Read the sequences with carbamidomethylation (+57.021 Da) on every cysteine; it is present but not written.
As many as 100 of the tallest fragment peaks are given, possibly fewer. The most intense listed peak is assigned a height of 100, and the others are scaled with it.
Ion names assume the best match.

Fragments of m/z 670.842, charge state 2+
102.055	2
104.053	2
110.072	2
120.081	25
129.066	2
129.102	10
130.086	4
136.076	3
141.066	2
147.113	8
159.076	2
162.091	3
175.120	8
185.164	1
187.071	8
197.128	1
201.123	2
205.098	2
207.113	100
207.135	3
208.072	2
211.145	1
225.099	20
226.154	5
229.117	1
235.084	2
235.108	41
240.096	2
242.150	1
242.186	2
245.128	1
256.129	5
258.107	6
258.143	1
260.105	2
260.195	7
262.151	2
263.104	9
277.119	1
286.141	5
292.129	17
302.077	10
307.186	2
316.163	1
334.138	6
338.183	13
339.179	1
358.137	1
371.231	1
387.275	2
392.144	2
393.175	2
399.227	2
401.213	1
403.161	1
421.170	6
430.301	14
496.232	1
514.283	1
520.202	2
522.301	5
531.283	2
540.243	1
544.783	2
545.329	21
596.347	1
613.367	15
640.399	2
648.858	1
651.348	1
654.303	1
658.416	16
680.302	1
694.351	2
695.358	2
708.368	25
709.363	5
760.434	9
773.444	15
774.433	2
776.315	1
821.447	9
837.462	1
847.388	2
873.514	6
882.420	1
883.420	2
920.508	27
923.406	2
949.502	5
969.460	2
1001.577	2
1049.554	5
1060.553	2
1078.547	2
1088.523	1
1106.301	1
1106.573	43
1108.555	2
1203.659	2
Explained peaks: 102.06 = imm(E), 120.08 = imm(F), 129.10 = y1-H2O, 130.09 = y1-NH3, 147.11 = y1, 159.08 = internal GE-CO, 187.07 = internal GE, 201.12 = internal DL-CO, 205.10 = internal FG, 207.11 = a2, 229.12 = internal DL, 235.11 = b2, 242.19 = y2-H2O, 260.20 = y2, 277.12 = internal EF, 286.14 = internal LDG, 292.13 = b3, 334.14 = internal FGE, 393.18 = a4, 399.23 = internal LDGL, 403.16 = b4-H2O, 421.17 = b4, 430.30 = y4, 544.78 = y10-H2O 2+, 545.33 = y5, 640.40 = y6-H2O, 658.42 = y6, 773.44 = y7, 920.51 = y8, 1049.55 = y9, 1106.57 = y10
Putative peptide: SFGEFDLDGLLK (99%)
Modified residues: none
Explained intensity: 62%
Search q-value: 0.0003
Measured neutral mass: 1339.669 Da
Residues the ladder does not order: S1-F2, G9-L10
Probable co-eluting peptide: DFEQIGEFLSR (2+, m/z 670.83): 175.12 = y1, 262.15 = y2, 263.10 = b2, 392.14 = b3, 520.20 = b4, 522.30 = y4, 651.35 = y5, 708.37 = y6, 821.45 = y7, 1078.55 = y9

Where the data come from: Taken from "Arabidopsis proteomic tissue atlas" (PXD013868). Species of origin: Arabidopsis thaliana. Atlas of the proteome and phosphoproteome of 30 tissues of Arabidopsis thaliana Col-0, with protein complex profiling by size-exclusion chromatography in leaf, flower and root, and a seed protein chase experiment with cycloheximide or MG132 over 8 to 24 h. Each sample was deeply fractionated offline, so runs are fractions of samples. Sample details: strain: Columbia-0; genotype: wild type. Digestion protease: trypsin. Spectra were recorded on Q Exactive HF using HCD fragmentation.